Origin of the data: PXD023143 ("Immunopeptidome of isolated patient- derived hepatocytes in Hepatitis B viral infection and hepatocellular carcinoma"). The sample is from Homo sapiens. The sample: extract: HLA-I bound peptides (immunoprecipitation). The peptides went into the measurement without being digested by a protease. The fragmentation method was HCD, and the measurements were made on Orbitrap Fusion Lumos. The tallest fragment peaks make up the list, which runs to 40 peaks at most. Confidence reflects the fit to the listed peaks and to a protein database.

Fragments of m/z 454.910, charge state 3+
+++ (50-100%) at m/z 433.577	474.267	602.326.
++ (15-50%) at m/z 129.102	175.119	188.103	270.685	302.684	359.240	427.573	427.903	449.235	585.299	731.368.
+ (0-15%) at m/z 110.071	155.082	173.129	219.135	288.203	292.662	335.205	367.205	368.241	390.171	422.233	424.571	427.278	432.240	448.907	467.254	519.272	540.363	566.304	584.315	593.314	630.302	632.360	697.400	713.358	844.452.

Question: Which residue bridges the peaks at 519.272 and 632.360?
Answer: The gap comes to 113.088. The residue that fits is leucine or isoleucine (L/I), residue mass 113.084.

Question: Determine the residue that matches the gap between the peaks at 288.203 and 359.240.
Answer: Spacing 71.037 -> alanine (A), residue mass 71.037.

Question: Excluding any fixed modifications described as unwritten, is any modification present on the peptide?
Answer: Yes, it bears oxidation on M2.

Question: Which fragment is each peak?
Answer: 175.119 y1; 288.203 y2; 292.662 y5-H2O^2; 359.240 y3; 368.241 b3-CH4SO; 432.240 b3; 433.577 p-CH4SO^3; 448.907 p-H2O^3; 449.235 p-NH3^3; 474.267 y4; 519.272 b4; 584.315 y5-H2O; 585.299 y5-NH3; 602.326 y5; 632.360 b5; 697.400 b6-CH4SO; 713.358 y6-H2O; 731.368 y6; 844.452 y7

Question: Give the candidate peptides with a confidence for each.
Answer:
1) RM[+15.9949]KSLEQDALR (high, 99%)

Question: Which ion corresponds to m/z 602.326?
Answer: m/z 602.326 is due to y5, that is, the last 5 residues (QDALR), charge 1+.

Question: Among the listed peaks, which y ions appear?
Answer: y1, y2, y3, y4, y5, y6 and y7.

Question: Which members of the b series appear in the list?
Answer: b3, b4 and b5.